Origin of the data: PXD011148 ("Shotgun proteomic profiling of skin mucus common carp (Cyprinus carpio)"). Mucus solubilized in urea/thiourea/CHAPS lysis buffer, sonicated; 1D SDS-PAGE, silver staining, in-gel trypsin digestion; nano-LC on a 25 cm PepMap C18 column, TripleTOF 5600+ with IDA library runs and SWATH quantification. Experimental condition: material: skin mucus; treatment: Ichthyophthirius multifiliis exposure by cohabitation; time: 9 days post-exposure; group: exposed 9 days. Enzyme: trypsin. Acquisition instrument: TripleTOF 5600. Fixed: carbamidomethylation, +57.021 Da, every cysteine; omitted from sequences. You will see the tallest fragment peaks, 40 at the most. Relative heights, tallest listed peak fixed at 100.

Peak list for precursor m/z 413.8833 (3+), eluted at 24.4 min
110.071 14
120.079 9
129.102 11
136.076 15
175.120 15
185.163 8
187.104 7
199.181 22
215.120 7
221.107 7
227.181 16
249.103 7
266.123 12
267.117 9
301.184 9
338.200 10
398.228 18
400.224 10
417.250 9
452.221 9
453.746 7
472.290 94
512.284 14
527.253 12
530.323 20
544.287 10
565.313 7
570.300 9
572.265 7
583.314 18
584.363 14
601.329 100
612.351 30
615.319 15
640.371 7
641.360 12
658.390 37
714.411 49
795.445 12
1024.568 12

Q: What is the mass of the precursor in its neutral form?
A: The calculation (m/z − 1.00728) × 3 returns 1238.628 Da.

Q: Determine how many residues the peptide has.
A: 10 residues in total.

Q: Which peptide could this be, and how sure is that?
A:
1. TDVEHQLLER (confidence 99%)

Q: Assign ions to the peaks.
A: 110.071 H immonium, 175.120 y1, 398.228 y6++, 400.224 y3-NH3, 417.250 y3, 453.746 y7-H2O++, 512.284 y8++, 530.323 y4, 640.371 y5-H2O, 641.360 y5-NH3, 658.390 y5, 795.445 y6